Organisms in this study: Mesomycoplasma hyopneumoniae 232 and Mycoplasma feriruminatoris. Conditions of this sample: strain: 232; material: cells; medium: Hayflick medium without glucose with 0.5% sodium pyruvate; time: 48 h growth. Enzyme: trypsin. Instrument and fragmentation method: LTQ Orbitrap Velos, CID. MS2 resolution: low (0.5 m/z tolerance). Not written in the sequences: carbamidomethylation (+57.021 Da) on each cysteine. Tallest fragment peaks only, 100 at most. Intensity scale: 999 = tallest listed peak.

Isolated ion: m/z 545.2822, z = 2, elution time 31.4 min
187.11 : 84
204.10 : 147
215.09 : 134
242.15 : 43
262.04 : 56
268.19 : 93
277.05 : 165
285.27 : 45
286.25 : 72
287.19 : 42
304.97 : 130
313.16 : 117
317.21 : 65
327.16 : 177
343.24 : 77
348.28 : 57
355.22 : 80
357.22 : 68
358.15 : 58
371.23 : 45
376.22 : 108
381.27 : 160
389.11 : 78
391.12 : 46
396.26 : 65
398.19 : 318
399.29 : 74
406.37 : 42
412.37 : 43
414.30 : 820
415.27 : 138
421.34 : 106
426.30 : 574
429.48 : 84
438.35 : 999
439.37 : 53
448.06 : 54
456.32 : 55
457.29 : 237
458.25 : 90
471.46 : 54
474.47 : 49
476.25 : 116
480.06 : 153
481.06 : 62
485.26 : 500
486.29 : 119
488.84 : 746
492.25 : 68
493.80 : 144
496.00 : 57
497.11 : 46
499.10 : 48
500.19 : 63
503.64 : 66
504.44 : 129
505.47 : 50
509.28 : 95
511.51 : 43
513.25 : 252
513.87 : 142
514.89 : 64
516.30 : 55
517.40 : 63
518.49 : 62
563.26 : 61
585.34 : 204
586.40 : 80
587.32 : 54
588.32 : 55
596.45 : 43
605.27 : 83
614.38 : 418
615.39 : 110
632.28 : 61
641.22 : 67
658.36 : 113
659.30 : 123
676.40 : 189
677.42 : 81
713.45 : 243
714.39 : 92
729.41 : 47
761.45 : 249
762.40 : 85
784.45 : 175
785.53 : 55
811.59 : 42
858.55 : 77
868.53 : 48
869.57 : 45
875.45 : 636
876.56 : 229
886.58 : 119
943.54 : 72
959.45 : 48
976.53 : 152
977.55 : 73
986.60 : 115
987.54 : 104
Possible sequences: {"ITNM(+15.99)EAPLGK": "confident"}
Formula: C46H80N12O16S; Calculated monoisotopic mass: 1088.5536 Da; Intensity explained: 52%; Bond coverage: 9 of 9; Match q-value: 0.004; Protein's organism: Mesomycoplasma hyopneumoniae; Observed mass: 1088.550 Da; Order taken from the database: none
Annotation: a2 or y2-NH3 = 187.11, y2 = 204.10, b2 = 215.09, y3 = 317.21, y7++ = 381.27, y4-H2O = 396.26, y4 = 414.30, y4 isotope = 415.27, y8++ = 438.35, b4 = 476.25, y5 = 485.26, y5 isotope = 486.29, y9++ = 488.84, b5-NH3 = 588.32, y6-H2O = 596.45, b5 = 605.27, y6 = 614.38, y6 isotope = 615.39, b6-H2O = 658.36, b6-NH3 = 659.30, b6 = 676.40, b6 isotope = 677.42, y7 = 761.45, y7 isotope = 762.40, b8-H2O = 868.53, y8 = 875.45, y8 isotope = 876.56, b8 = 886.58, b9 = 943.54, y9-NH3 = 959.45, y9 = 976.53, y9 isotope = 977.55